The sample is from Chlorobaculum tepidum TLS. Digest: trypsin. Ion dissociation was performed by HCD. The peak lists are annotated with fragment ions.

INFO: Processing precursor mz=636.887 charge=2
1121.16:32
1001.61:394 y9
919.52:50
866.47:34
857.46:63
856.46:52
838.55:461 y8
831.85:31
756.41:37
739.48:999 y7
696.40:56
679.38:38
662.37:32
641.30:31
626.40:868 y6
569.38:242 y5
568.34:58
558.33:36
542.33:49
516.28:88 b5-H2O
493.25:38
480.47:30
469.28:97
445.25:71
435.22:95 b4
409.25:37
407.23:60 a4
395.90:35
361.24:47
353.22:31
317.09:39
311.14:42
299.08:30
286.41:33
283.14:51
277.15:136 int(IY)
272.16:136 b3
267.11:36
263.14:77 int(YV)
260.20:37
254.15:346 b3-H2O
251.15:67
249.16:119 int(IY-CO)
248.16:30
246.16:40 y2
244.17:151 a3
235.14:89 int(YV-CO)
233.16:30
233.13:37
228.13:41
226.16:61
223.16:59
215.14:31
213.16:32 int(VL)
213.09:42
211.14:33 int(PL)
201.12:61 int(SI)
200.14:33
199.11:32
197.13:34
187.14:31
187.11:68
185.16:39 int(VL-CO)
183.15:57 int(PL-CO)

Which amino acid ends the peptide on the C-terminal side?
Arginine, written R.

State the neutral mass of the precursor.
M = (m/z − 1.00728) × 2 = 1271.759 Da.

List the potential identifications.
- ASIYVLGPLLAR - very strong